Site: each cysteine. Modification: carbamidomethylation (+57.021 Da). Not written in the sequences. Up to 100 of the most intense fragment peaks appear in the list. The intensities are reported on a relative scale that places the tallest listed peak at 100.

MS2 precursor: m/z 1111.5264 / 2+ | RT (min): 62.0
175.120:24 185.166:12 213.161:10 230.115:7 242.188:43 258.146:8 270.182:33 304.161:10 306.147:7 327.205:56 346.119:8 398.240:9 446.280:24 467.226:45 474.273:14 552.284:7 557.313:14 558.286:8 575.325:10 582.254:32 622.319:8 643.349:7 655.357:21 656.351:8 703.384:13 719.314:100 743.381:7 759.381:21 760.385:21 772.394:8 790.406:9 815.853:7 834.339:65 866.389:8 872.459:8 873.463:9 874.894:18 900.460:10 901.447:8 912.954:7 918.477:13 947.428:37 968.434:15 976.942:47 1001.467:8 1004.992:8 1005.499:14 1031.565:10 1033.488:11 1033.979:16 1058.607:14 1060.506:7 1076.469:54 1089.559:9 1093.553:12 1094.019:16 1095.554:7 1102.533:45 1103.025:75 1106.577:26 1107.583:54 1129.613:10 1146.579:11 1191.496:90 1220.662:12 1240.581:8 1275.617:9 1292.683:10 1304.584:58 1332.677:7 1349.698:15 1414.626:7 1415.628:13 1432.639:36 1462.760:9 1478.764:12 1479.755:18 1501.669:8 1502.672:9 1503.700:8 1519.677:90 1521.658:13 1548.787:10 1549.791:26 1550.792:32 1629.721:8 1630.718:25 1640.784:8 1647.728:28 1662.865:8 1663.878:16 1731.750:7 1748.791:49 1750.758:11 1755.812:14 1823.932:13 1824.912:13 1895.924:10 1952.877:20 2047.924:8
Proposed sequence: K[Formyl]LGFTQSQIDEIDHDYER - tentative; [Formyl]-KLGFTQSQIDEIDHDYER - doubtful
Positional isomers that this scan does not fully resolve.
Protein match: Receptor-interacting serine/threonine-protein kinase 1 (RIPK1, Q13546) | Precursor neutral mass: 2221.038 Da
Annotated peaks, assuming the first: [(175.120, "y1"), (230.115, "internal TQ"), (242.188, "a2"), (270.182, "b2"), (304.161, "y2"), (306.147, "internal GFT"), (327.205, "b3"), (446.280, "a4"), (467.226, "y3"), (474.273, "b4"), (557.313, "b5-H2O"), (558.286, "b5-NH3"), (575.325, "b5"), (582.254, "y4"), (703.384, "b6"), (719.314, "y5"), (772.394, "b7-H2O"), (790.406, "b7"), (815.853, "y13-NH3(2+)"), (834.339, "y6"), (866.389, "y14-NH3(2+)"), (874.894, "y14(2+)"), (900.460, "b8-H2O"), (901.447, "b8-NH3"), (918.477, "b8"), (947.428, "y7"), (968.434, "y16-NH3(2+)"), (976.942, "y16(2+)"), (1031.565, "b9"), (1033.488, "y17(2+)"), (1076.469, "y8"), (1102.533, "prec-H2O(2+)"), (1103.025, "prec-NH3(2+)"), (1146.579, "b10"), (1191.496, "y9"), (1275.617, "b11"), (1304.584, "y10"), (1414.626, "y11-H2O"), (1415.628, "y11-NH3"), (1432.639, "y11"), (1501.669, "y12-H2O"), (1502.672, "y12-H2O+i"), (1519.677, "y12"), (1629.721, "y13-H2O"), (1630.718, "y13-NH3"), (1640.784, "b14"), (1647.728, "y13"), (1731.750, "y14-NH3"), (1748.791, "y14"), (1755.812, "b15"), (1952.877, "y16"), (2047.924, "b17")]

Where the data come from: In terms of species, the sample is from Homo sapiens. Sample conditions: strain: HEK293T; material: cells; genotype: overexpression of Flag-tagged human RIPK1; treatment: anti-Flag pull-down of Flag-RIPK1; extract: anti-Flag immunoprecipitate, in-gel tryptic digest. The proteins underwent trypsin digestion. Recorded with HCD fragmentation (instrument: Orbitrap Fusion).